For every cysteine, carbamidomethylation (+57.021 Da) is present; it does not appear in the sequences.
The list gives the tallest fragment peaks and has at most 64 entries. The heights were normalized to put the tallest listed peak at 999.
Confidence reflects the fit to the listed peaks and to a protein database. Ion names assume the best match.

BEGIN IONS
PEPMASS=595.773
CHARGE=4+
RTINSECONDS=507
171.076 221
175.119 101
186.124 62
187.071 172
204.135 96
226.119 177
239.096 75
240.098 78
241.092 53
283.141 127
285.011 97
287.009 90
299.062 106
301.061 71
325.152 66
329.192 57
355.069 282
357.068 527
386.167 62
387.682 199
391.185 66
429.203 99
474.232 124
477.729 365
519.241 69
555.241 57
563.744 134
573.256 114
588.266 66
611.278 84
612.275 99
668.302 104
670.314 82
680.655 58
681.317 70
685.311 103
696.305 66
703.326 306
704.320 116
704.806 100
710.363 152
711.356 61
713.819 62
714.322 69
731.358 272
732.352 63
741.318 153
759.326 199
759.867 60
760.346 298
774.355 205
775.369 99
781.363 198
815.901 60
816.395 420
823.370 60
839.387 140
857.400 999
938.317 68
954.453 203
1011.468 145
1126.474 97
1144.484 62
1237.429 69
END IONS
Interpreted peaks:
int. P(+15.99)G 171.076
y2-18 186.124
b2 187.071
y2 204.135
int. PQ 226.119
int. GPQ 283.141
int. P(+15.99)GSAG 386.167
y9(2+) 429.203
y10(2+) 477.729
y5 519.241
b13-18(2+) 563.744
y6-18 588.266
b7-18 612.275
y7 703.326
b16-18(2+) 704.806
b16(2+) 713.819
b16(2+) iso1 714.322
b8-18 741.318
b8 759.326
y8 760.346
y9 857.400
y10 954.453
y11 1011.468
b13-18 1126.474
b13 1144.484
Likeliest peptide: GESGNKGEP(+15.99)GSAGPQGPPGPSGEEGK (unlikely)
Precursor neutral mass: 2379.063 Da

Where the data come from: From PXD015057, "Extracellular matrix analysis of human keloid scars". Sample: Homo sapiens. The sample: material: dermis (de-epithelialized skin); extract: 4 M guanidine hydrochloride (integral ECM fraction). The sample was digested using trypsin. Spectra from Q Exactive.